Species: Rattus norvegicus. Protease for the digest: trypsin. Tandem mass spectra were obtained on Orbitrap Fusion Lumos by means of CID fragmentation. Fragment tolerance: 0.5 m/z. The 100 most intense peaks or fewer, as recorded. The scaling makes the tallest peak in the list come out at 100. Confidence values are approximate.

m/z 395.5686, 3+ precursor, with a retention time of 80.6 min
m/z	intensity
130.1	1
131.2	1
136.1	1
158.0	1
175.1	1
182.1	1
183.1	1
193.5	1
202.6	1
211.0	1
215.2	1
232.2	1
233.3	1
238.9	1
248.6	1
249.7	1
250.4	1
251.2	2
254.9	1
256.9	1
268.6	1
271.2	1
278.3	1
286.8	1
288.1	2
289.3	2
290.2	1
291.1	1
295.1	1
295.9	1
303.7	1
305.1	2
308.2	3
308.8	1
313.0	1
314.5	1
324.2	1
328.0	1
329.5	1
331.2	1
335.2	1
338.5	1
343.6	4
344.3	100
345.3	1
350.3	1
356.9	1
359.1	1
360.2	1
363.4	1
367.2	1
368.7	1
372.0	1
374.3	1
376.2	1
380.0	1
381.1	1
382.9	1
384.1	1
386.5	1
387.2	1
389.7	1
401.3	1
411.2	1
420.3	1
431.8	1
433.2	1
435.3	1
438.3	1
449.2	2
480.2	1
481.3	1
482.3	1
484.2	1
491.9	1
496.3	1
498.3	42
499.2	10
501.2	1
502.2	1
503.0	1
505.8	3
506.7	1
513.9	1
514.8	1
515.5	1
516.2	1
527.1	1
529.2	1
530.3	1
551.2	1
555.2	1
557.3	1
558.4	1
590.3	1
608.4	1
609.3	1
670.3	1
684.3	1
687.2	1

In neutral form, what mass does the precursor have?
In daltons, 1183.684, from (m/z − 1.00728) × 3.

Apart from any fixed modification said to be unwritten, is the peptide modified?
Yes, it is modified: a TMT 6/10/11-plex tag on the N-terminus.

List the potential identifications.
[TMT6plex]-RDADPILR, probability 99%

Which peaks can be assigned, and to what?
251.2 is b2²⁺; 344.3 is b4²⁺; 498.3 is y4; 499.2 is y4 13C; 505.8 is b7²⁺

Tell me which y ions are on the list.
y4.

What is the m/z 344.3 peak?
Assignment for m/z 344.3: b4²⁺, i.e. the first 4 residues (RDAD), charge 2+.

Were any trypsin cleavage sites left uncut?
Yes, 1: after R1.

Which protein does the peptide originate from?
Carbamoyl-phosphate synthase [ammonia], mitochondrial (Cps1, P07756), residues 1319 to 1326.